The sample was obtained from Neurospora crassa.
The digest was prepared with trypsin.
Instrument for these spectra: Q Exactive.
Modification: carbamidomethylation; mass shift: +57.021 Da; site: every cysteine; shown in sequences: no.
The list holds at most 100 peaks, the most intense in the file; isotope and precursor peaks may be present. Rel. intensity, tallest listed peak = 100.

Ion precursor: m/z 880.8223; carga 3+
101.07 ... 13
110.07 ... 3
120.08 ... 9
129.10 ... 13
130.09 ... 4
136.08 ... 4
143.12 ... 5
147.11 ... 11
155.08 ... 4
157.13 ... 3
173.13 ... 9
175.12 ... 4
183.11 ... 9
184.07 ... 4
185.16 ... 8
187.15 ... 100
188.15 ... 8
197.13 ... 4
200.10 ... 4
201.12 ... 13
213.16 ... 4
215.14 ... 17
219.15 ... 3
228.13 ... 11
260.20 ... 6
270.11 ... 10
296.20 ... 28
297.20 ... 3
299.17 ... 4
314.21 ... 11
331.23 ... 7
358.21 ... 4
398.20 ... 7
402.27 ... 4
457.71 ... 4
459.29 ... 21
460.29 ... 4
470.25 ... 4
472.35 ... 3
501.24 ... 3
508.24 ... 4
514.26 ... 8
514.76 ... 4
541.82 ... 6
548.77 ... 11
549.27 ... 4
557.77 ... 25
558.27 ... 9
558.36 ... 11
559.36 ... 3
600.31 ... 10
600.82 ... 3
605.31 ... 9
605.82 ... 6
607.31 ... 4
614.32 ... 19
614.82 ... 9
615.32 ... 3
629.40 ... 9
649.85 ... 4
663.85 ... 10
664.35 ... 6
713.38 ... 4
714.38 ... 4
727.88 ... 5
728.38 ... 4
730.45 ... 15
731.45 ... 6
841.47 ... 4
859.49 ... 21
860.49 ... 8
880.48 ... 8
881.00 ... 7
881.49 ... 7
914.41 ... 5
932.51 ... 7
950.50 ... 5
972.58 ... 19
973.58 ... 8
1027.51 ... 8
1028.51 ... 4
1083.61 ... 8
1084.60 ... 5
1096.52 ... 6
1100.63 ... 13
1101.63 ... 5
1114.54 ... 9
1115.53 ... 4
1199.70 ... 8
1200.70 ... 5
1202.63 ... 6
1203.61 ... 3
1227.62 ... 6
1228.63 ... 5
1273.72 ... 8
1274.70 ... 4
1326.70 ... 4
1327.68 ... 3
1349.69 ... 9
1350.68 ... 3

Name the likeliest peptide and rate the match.
1) TIPGDKKGESDISIVQLETAVGAAIK 99%

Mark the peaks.
147.11 y1+, 260.20 y2+, 331.23 y3+, 402.27 y4+, 459.29 y5+, 558.36 y6+, 629.40 y7+, 730.45 y8+, 859.49 y9+, 972.58 y10+, 1100.63 y11+, 1199.70 y12+, 215.14 b2+, 129.10 y1-H2O+, 130.09 y1-NH3+, 314.21 y3-NH3+, 841.47 y9-H2O+, 1083.61 y11-NH3+, 541.82 y11-H2O++, 197.13 b2-H2O+, 187.15 a2+, 155.08 internal PG, 173.13 internal IS-CO, 183.11 internal IS-H2O, 185.16 internal IV-CO, 200.10 internal GAA, 201.12 internal IS, 213.16 internal IV, 228.13 internal VQ, 270.11 internal PGD, 299.17 internal AVGA, 398.20 internal PGDK, 101.07 Q immonium, 188.15 a2+ M+1, 460.29 y5+ M+1, 559.36 y6+ M+1, 731.45 y8+ M+1, 860.49 y9+ M+1, 973.58 y10+ M+1, 1101.63 y11+ M+1, 1200.70 y12+ M+1

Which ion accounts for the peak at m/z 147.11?
m/z 147.11 is identified as y1+, representing the last residue (K), charge 1+.

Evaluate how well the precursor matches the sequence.
Theoretical m/z 880.8200; mass error +2.6 ppm.